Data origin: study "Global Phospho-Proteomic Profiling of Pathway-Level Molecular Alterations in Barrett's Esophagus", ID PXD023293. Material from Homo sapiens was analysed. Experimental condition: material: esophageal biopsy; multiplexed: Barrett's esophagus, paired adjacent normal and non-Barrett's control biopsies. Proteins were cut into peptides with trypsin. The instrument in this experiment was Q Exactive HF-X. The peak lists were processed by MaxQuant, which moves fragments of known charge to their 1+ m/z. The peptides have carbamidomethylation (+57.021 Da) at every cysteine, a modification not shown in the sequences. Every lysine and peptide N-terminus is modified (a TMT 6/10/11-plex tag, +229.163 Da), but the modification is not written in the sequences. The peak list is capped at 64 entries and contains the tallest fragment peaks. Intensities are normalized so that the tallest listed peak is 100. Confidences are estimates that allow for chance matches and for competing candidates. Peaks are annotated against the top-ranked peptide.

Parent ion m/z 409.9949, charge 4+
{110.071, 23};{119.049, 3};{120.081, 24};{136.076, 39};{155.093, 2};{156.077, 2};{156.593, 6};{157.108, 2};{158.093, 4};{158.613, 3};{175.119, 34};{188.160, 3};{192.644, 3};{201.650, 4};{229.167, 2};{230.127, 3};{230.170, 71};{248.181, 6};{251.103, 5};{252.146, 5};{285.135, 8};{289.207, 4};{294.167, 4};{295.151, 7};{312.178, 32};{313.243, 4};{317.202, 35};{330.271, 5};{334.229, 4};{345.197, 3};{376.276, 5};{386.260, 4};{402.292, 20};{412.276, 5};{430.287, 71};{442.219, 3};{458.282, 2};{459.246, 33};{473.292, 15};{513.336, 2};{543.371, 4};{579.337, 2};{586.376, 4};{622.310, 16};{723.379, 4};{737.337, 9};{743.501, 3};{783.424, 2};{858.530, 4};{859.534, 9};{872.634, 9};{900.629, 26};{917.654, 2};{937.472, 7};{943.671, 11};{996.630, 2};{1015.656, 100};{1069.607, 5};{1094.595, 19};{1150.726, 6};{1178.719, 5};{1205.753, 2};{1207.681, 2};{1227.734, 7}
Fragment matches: {"b5": 1015.656, "whole tag": 230.170, "b2": 430.287, "imm. Y": 136.076, "b1": 317.202, "y1": 175.119, "y3": 459.246, "y2": 312.178, "b4": 900.629, "imm. F": 120.081, "imm. H": 110.071, "a2": 402.292, "y6": 1094.595, "y4": 622.310, "int KD": 473.292, "y5": 737.337, "a4": 872.634, "int FH": 285.135, "y2-NH3": 295.151, "y2 2+": 156.593, "a6": 1150.726, "b2-H2O": 412.276, "b6": 1178.719, "b3": 543.371, "y1-NH3": 158.093, "a1": 289.207, "y2-H2O": 294.167, "int IKD": 586.376, "y3-NH3": 442.219, "y3 2+": 230.127, "int KDYF": 783.424, "y7": 1207.681, "y1-H2O": 157.108}
Candidate sequences:
* SIIKDYFHR (very strong, 99%)
Chemical formula: C71[13C]8H123N17[15N]2O18 | Explained intensity: 84% | Bond coverage: 8 of 8 | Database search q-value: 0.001 | Source protein: Glycine amidinotransferase, mitochondrial (GATM, P50440) | Taxon: Homo sapiens | Observed mass: 1635.950 Da